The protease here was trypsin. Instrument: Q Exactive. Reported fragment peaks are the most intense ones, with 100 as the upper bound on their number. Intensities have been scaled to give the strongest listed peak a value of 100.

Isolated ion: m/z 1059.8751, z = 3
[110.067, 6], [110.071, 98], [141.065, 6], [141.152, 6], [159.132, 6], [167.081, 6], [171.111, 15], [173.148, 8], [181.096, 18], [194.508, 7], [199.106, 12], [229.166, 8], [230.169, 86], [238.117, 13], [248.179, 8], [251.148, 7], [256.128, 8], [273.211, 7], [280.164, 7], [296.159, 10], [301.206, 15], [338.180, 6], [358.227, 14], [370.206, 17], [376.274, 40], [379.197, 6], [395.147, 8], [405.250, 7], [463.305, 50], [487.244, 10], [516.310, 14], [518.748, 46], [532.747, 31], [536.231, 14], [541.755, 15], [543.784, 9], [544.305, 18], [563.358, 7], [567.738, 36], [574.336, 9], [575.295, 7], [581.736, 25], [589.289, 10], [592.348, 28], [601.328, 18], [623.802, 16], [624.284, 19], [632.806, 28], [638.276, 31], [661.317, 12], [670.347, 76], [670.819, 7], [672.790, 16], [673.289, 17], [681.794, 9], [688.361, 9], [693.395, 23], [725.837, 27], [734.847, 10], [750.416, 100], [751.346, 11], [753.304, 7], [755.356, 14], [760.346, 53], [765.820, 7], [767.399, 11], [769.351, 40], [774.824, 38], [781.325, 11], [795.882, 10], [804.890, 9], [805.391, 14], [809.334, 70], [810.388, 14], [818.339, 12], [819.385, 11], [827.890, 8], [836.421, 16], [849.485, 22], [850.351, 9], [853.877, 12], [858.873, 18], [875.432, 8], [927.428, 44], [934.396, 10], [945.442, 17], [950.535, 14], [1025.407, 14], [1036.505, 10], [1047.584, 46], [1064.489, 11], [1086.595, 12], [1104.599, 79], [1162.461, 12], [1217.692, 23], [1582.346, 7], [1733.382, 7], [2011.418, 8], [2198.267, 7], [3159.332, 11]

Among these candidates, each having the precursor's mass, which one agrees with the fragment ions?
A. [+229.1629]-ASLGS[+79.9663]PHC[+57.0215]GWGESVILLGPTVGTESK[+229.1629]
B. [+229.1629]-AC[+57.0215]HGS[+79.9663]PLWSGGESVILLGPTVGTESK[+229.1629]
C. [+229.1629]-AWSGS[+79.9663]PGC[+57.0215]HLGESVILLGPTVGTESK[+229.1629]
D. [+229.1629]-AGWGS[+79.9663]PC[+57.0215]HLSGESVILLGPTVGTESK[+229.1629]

[+229.1629]-AGWGS[+79.9663]PC[+57.0215]HLSGESVILLGPTVGTESK[+229.1629], choice D. The number of matched b and y ions is 14 for A, 14 for B, 14 for C and 21 for D.

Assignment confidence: very strong, 99%
Fragment ions: Imm-H at 110.07, internal LG at 171.11, internal PT-H2O at 181.10, internal PT at 199.11, cleaved tag at 230.17, internal GPT-H2O at 238.12, internal HL at 251.15, internal GPT at 256.13, a1 at 273.21, b1 at 301.21, internal HLS at 338.18, b2 at 358.23, y1 at 376.27, internal PC[+57.0215]H at 395.15, y2 at 463.31, a3 at 516.31, b8-H3PO4^2+ at 532.75, b3 at 544.31, y3-H2O at 574.34, b8^2+ at 581.74, b9-H3PO4^2+ at 589.29, y3 at 592.35, b4 at 601.33, b10-H3PO4^2+ at 632.81, b9^2+ at 638.28, b11-H3PO4^2+ at 661.32, b5-H3PO4 at 670.35, b10-H2O^2+ at 672.79, b10-H2O^2+ 13C at 673.29, b10^2+ at 681.79, y4 at 693.40, b12-H3PO4^2+ at 725.84, y5 at 750.42, b12-H2O^2+ at 765.82, b6-H3PO4 at 767.40, b13-H3PO4^2+ at 769.35, b12^2+ at 774.82, b13-H2O^2+ at 809.33, b13^2+ at 818.34, y6 at 849.49, b14-H2O^2+ at 858.87, b15-H3PO4^2+ at 875.43, b7-H3PO4 at 927.43, y7 at 950.54, b7 at 1025.41, y8 at 1047.58, b8-H3PO4 at 1064.49, y9-H2O at 1086.60, y9 at 1104.60, b8 at 1162.46, y10 at 1217.69